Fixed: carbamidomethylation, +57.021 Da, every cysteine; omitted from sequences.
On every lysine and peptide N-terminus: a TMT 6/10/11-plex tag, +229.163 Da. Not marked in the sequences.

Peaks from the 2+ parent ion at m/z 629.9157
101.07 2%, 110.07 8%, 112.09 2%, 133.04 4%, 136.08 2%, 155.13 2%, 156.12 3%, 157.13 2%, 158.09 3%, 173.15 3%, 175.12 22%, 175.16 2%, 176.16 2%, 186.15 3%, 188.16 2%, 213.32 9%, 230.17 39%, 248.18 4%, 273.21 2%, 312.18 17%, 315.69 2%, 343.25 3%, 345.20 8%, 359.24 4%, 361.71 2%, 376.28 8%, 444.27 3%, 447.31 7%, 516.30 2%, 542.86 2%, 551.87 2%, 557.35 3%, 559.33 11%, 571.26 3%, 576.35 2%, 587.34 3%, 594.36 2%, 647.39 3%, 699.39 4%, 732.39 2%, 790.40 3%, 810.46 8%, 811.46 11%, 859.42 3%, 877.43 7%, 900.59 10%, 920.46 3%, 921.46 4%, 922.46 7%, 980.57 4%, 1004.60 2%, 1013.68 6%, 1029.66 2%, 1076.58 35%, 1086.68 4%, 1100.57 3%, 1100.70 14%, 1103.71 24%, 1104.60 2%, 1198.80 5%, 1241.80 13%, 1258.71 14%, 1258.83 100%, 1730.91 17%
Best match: LKAEIAR
Confidence in the match: 0.80
Not ruled out: LKAELAR [0.10]
Assignments, taking the likeliest candidate:
101.07 2% n/a, 110.07 8% n/a, 112.09 2% imm(R-17), 133.04 4% n/a, 136.08 2% n/a, 155.13 2% n/a, 156.12 3% n/a, 157.13 2% n/a, 158.09 3% y1-17, 173.15 3% n/a, 175.12 22% y1, 175.16 2% n/a, 176.16 2% n/a, 186.15 3% n/a, 188.16 2% n/a, 213.32 9% n/a, 230.17 39% intact tag, 248.18 4% n/a, 273.21 2% n/a, 312.18 17% n/a, 315.69 2% n/a, 343.25 3% b1, 345.20 8% n/a, 359.24 4% y3, 361.71 2% n/a, 376.28 8% n/a, 444.27 3% n/a, 447.31 7% n/a, 516.30 2% n/a, 542.86 2% b6^2+, 551.87 2% n/a, 557.35 3% n/a, 559.33 11% n/a, 571.26 3% n/a, 576.35 2% n/a, 587.34 3% n/a, 594.36 2% n/a, 647.39 3% n/a, 699.39 4% n/a, 732.39 2% n/a, 790.40 3% n/a, 810.46 8% n/a, 811.46 11% n/a, 859.42 3% n/a, 877.43 7% n/a, 900.59 10% b4, 920.46 3% n/a, 921.46 4% n/a, 922.46 7% n/a, 980.57 4% n/a, 1004.60 2% n/a, 1013.68 6% b5, 1029.66 2% n/a, 1076.58 35% n/a, 1086.68 4% n/a, 1100.57 3% n/a, 1100.70 14% n/a, 1103.71 24% n/a, 1104.60 2% n/a, 1198.80 5% n/a, 1241.80 13% n/a, 1258.71 14% n/a, 1258.83 100% prec, 1730.91 17% n/a

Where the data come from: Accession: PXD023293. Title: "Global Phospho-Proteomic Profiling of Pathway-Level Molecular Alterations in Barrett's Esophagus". The sample is from Homo sapiens. Sample details: material: esophageal biopsy; multiplexed: Barrett's esophagus, paired adjacent normal and non-Barrett's control biopsies. Proteins were proteolysed with trypsin. Instrument: Q Exactive HF-X. Peaks come from MaxQuant's processed lists, in which most multiply charged fragments are given as 1+.